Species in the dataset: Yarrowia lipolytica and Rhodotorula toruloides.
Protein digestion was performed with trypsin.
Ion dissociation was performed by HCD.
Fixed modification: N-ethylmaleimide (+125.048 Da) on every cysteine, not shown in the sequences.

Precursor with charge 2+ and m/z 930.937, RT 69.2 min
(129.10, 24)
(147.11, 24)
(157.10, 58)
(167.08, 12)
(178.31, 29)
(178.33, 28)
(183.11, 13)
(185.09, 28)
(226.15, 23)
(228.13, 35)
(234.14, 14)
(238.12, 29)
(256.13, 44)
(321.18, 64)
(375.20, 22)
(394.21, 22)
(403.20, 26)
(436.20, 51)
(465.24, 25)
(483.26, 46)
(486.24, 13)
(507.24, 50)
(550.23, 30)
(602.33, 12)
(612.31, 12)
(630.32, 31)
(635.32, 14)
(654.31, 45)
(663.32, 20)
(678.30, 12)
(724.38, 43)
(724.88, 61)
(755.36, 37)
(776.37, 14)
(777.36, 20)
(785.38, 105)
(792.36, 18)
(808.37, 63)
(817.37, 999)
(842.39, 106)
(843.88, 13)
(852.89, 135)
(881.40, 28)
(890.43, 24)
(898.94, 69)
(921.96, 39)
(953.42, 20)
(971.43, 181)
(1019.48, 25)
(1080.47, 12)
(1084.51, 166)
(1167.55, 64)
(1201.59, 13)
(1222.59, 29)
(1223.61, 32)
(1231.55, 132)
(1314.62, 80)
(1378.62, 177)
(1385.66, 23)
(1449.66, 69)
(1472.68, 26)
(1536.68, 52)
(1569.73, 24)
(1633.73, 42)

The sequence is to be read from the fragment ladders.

Given a precursor m/z of 930.937 and a charge of 2+, the neutral mass equals 1859.859 Da.

Here is the y series, read from the C-terminus and starting from water plus a proton (19.018):
y1 147.11: +128.09 = K
y2 234.14: +87.03 = S
y3 321.18: +87.04 = S
y4 436.20: +115.02 = D
y5 507.24: +71.04 = A
y6 654.31: +147.07 = F
y7 755.36: +101.05 = T
y8 842.39: +87.03 = S
y9 971.43: +129.04 = E
y10 1084.51: +113.08 = L/I
y11 1231.55: +147.04 = M(+15.99)
y12 1378.62: +147.07 = F
y13 1449.66: +71.04 = A
y14 1536.68: +87.02 = S
y15 1633.73: +97.05 = P
From the last y ion to the intact peptide (MH+): 227.14 = maybe A + R, or L/I + N, or Q + V; order not shown

The b ions, taken from the N-terminus, build up from a proton (1.007):
b 157.10: +156.09 = maybe R, or G + V; order not shown
b 228.13: +71.03 = A
b 483.26: +255.13 = a gap that this step does not resolve
b 630.32: +147.06 = F
b 777.36: +147.04 = M(+15.99)
b 1019.48: +242.12 = maybe E + L/I, or K + N, or N + Q; order not shown

So far the sequence reads {156.09}APSAFM(ox)LESTFADSSK, with masses in place of the unread parts. I and L are not distinguished.

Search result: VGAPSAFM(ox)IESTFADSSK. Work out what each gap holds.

156.09 = VG (calculated 156.090)
Its calculated mass is 1859.861 Da, and the precursor gives 1859.859.

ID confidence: high, 99%
Assignments:
a(2) 129.10
y(1) 147.11
b(2) 157.10
internal PS-H2O 167.08
internal PS 185.09
b(3) 228.13
y(2) 234.14
internal APS-H2O 238.12
internal APS 256.13
y(3) 321.18
b(5)-H2O 394.21
internal PSAF 403.20
y(4) 436.20
b(6)-H2O 465.24
b(6) 483.26
y(5) 507.24
internal PSAFM(ox) 550.23
a(7) 602.33
b(7)-H2O 612.31
b(7) 630.32
y(6) 654.31
internal PSAFM(ox)I 663.32
y(7) 755.36
b(8) 777.36
y(15)-CH4SO^2 785.38
y(15)-H2O^2 808.37
y(15)^2 817.37
y(8) 842.39
y(16)^2 852.89
y(17)^2 881.40
p-CH4SO^2 898.94
y(9)-H2O 953.42
y(9) 971.43
b(10) 1019.48
y(10) 1084.51
y(11)-CH4SO 1167.55
y(11) 1231.55
y(12)-CH4SO 1314.62
y(12) 1378.62
y(13)-CH4SO 1385.66
y(13) 1449.66
y(14)-CH4SO 1472.68
y(14) 1536.68
y(15)-CH4SO 1569.73
y(15) 1633.73